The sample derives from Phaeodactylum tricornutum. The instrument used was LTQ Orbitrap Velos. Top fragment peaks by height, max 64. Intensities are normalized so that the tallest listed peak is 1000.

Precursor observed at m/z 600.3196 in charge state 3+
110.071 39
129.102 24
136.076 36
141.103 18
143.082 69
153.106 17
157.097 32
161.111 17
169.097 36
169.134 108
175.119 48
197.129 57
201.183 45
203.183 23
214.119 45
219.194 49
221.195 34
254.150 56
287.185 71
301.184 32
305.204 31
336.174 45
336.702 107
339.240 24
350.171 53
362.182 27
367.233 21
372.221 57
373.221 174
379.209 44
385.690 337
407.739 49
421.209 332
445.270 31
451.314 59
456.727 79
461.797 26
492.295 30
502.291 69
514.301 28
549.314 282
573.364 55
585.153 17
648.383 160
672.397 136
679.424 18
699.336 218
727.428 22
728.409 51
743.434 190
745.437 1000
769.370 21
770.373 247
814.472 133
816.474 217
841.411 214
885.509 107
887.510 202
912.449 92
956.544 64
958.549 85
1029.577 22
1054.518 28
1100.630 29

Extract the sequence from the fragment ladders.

Precursor (3+) at m/z 600.3196: neutral mass 1797.937 Da.

y ions: C-terminus first, starting mass water plus a proton (19.018):
y1 175.119: +156.101 = R
y3 379.209: +204.090 = maybe F + G; order not shown
y4 492.295: +113.086 = L/I
y5 549.314: +57.019 = G
y6 648.383: +99.069 = V
y7 745.437: +97.054 = P
y8 816.474: +71.037 = A
y9 887.510: +71.036 = A
y10 958.549: +71.039 = A
y11 1029.577: +71.028 = A
y12 1100.630: +71.053 = A
Subtracting the last y ion from MH+: 698.31 = a gap (residues unknown)

b ions, from the N-terminus, starting at a proton (1.007):
b ion 699.336: +698.329 = a gap (residues unknown)
b ion 770.373: +71.037 = A
b ion 841.411: +71.038 = A
b ion 912.449: +71.038 = A
b ion 1054.518: +142.069 = possibly A + A

What the steps support is [gap 698.329]AAAAAPVGL[gap 204.090]R; they leave the rest open. Each L may be isoleucine.

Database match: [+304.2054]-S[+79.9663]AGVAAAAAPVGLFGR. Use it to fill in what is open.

698.329 = [+304.2054]-S[+79.9663]AGV (calculated 698.331)
204.090 = FG (calculated 204.090)
The whole peptide comes to 1797.945 Da, against 1797.937 measured.

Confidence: 99%
Fragment matches: 129.102 int(GV-CO), 141.103 int(AP-CO), 143.082 int(AA), 157.097 int(GV), 169.097 int(AP), 169.134 int(PV-CO), 175.119 y1+, 197.129 int(PV), 214.119 int(AAA), 254.150 int(PVG), 362.182 y3-NH3+, 367.233 int(PVGL), 373.221 y7++, 379.209 y3+, 445.270 b2-H3PO4+, 492.295 y4+, 502.291 b3-H3PO4+, 514.301 int(PVGLF), 549.314 y5+, 648.383 y6+, 672.397 b5-H3PO4+, 699.336 b4+, 728.409 y7-NH3+, 743.434 b6-H3PO4+, 745.437 y7+, 770.373 b5+, 814.472 b7-H3PO4+, 816.474 y8+, 841.411 b6+, 885.509 b8-H3PO4+, 887.510 y9+, 912.449 b7+, 956.544 b9-H3PO4+, 958.549 y10+, 1029.577 y11+, 1054.518 b9+, 1100.630 y12+